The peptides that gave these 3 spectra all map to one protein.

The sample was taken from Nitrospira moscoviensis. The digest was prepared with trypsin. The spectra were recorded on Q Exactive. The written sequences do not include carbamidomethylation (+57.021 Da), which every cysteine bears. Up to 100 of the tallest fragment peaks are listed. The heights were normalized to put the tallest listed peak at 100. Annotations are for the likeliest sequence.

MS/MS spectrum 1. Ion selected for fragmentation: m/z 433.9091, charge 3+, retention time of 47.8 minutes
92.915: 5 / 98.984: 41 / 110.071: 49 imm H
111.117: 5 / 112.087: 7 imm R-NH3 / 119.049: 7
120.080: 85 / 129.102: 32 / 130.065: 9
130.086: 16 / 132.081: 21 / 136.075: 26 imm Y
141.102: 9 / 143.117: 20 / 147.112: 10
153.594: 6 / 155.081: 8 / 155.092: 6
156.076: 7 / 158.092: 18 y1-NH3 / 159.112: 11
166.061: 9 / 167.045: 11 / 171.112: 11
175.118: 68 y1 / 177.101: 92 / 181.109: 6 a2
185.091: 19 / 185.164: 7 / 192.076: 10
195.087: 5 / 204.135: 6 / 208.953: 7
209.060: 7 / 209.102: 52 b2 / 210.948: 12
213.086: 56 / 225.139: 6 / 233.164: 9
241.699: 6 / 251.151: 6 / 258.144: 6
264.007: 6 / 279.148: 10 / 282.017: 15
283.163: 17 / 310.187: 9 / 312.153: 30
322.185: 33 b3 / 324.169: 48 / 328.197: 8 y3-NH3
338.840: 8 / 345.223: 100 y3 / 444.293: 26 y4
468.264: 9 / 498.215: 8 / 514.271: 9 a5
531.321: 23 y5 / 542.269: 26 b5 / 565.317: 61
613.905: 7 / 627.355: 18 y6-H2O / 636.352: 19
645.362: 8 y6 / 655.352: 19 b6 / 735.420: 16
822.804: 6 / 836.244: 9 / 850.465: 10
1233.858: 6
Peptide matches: {"AHLYGLNSVGLR": 0.99}

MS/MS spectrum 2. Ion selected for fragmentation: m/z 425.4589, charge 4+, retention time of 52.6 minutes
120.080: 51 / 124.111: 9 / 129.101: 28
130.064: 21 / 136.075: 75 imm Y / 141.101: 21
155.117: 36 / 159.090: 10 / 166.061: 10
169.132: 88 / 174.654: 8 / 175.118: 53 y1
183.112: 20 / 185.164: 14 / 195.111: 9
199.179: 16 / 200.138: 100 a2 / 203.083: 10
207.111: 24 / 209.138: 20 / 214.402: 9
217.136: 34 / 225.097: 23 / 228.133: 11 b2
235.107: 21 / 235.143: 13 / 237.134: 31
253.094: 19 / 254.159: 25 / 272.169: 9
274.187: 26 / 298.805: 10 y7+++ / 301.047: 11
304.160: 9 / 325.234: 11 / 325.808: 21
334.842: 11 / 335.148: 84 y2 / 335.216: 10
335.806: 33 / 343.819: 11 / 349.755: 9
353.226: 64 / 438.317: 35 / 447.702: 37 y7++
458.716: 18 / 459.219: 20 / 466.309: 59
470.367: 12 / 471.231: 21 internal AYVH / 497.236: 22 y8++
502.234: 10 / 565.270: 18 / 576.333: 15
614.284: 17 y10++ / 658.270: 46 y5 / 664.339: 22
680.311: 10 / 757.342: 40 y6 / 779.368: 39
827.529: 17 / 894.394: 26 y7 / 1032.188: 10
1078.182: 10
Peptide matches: {"NILMAYVHVAHDCR": 0.99}
Likely interfering peptide: RPVLILSHDVFNER (4+, m/z 424.49): b2 at 254.16, y2 at 304.16, b3 at 353.23, b4 at 466.31, y4 at 565.27, y5 at 664.34, y6 at 779.37

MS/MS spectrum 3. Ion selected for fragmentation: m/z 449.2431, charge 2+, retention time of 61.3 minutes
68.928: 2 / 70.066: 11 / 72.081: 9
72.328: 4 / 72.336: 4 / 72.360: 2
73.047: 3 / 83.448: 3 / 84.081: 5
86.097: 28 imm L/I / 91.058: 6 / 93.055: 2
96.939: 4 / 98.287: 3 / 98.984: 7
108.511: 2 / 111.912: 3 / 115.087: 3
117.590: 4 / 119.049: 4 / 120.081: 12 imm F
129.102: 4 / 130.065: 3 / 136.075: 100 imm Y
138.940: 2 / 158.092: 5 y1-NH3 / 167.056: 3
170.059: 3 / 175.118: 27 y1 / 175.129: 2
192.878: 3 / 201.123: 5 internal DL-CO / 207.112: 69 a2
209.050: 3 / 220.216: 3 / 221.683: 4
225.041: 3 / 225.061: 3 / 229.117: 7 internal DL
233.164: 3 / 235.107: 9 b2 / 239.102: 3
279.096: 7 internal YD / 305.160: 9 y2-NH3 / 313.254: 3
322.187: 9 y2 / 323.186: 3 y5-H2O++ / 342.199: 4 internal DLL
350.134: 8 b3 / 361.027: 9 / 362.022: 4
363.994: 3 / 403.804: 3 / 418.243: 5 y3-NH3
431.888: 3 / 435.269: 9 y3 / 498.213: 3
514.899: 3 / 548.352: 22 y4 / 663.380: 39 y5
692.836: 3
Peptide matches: {"AYDLLFR": 0.99}

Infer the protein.
Acyl-[acyl-carrier-protein]--UDP-N-acetylglucosamine O-acyltransferase (lpxA, A0A0K2GG54).

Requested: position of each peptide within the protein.
NILMAYVHVAHDCR (110-123), AHLYGLNSVGLR (188-199), AYDLLFR (214-220).

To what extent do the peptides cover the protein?
33/270 residues (12%).